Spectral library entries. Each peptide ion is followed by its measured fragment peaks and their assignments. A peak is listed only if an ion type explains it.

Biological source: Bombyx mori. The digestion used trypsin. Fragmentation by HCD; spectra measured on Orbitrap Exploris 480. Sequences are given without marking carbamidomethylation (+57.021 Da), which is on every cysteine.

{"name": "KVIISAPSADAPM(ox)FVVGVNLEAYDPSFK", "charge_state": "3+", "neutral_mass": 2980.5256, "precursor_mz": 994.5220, "x": [228.136, 245.097, 271.142, 294.183, 341.259, 371.159, 381.215, 392.166, 442.195, 454.343, 460.260, 478.269, 491.235, 541.377, 575.832, 590.305, 593.298, 612.414, 649.351, 722.885, 756.362, 827.400, 956.444, 982.565, 1035.595, 1053.602, 1069.529, 1183.571, 1282.639, 1297.694, 1339.664, 1438.735, 1543.831], "height": [6, 42, 7, 9, 7, 10, 5, 15, 10, 12, 6, 100, 9, 5, 6, 5, 17, 24, 10, 6, 13, 21, 23, 11, 5, 49, 11, 25, 9, 11, 44, 29, 5], "assignment": ["internal NL", "internal PM(ox)", "internal GVN", "y2", "b3", "internal PSAD", "y3", "internal PM(ox)F", "internal PSADA", "b4", "y4-H2O", "y4", "internal PM(ox)FV", "b5", "b12²⁺", "internal PM(ox)FVV", "y5", "b6", "b13²⁺", "b14²⁺", "y6", "y7", "y8", "b10", "b11-H2O", "b11", "y9", "y10", "y11", "b13", "y12", "y13", "b15"]}
Confidence: firm

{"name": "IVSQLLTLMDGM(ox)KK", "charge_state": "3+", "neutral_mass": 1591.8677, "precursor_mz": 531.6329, "x": [185.166, 213.161, 479.268, 594.296, 647.357, 725.336, 774.427, 838.421, 875.471, 939.470, 988.555, 1052.559], "height": [100, 28, 19, 14, 13, 28, 14, 22, 28, 42, 20, 25], "assignment": ["a2", "b2", "y4", "y5", "y11²⁺", "y6", "y7-CH4SO", "y7", "y8-CH4SO", "y8", "y9-CH4SO", "y9"]}
Confidence: firm

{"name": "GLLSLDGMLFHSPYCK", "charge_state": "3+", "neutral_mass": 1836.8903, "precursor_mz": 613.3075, "x": [171.114, 173.130, 183.114, 201.125, 284.200, 286.142, 302.155, 304.098, 307.146, 316.152, 353.221, 373.175, 417.183, 421.157, 470.212, 567.263, 620.288, 636.285, 654.297, 677.805, 734.345, 773.345, 777.861, 791.358, 938.425, 1051.513, 1239.577, 1354.606], "height": [74, 100, 11, 57, 20, 14, 9, 23, 58, 10, 11, 10, 13, 9, 15, 73, 15, 10, 61, 15, 11, 13, 16, 49, 49, 34, 15, 22], "assignment": ["b2", "internal LS-CO", "internal LS-H2O", "internal LS", "b3", "internal LDG", "internal GML", "internal DGM", "y2", "internal SLD", "b4-H2O", "internal SLDG", "internal LDGM", "internal PYC", "y3", "y4", "y10²⁺", "y5-H2O", "y5", "y11²⁺", "y12²⁺", "y6-H2O", "y13²⁺", "y6", "y7", "y8", "y10", "y11"]}
Confidence: firm

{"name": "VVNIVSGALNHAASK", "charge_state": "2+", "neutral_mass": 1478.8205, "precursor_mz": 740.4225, "x": [171.150, 185.166, 199.146, 200.141, 213.160, 214.119, 228.136, 234.148, 313.189, 327.206, 376.223, 398.279, 426.274, 513.282, 627.328, 868.470, 938.483, 955.502, 1054.573, 1167.657, 1281.704], "height": [37, 10, 34, 47, 7, 14, 25, 7, 100, 21, 7, 25, 34, 15, 10, 30, 9, 90, 76, 12, 18], "assignment": ["a2", "internal IV-CO", "b2", "internal NI-CO", "internal IV", "internal VN", "internal NI", "y2", "b3", "internal VNI", "y4", "a4", "b4", "y5", "y6", "y9", "y10-NH3", "y10", "y11", "y12", "y13"]}
Confidence: firm